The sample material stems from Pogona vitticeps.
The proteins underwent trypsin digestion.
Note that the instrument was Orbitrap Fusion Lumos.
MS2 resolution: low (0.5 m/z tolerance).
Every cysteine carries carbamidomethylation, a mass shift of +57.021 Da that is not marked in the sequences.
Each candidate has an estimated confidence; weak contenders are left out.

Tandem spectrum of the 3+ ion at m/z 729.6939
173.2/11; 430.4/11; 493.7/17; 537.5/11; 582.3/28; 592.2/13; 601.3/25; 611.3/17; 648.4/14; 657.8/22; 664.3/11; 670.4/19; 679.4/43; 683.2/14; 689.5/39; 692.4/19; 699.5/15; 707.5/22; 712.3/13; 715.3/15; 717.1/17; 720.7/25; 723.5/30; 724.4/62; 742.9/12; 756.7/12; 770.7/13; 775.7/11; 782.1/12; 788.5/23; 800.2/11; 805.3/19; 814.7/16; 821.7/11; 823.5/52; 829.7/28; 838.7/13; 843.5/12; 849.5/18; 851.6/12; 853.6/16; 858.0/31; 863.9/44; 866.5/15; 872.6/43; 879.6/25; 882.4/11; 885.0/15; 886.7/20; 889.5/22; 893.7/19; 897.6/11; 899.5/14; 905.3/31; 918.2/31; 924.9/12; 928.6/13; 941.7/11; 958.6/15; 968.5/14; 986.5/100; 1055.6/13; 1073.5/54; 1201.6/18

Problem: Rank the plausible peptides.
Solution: TDHGAEIVYKSPTVSGDASPR [99%]

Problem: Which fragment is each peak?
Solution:
b9 or y10	986.5
b7	724.4
y11	1073.5
b8	823.5
y7	689.5
b11^2+ or y12^2+	601.3
b17^2+	879.6
y8	788.5
y9	889.5
b11 or y12	1201.6
b6	611.3
y16^2+	853.6
b19^2+ or a9	958.6
b9-H2O or y10-H2O	968.5
y13^2+	683.2
y11-H2O	1055.6
y4	430.4
y11^2+	537.5

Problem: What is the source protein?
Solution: Microtubule-associated protein (LOC110082048, A0ABM5GRP7), residues 578 to 598.

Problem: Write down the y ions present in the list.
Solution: y4, y7, y8, y9, y11, y13 and y16.

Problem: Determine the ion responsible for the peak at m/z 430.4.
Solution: For m/z 430.4, the assignment is y4: the last 4 residues (ASPR), charge 1+.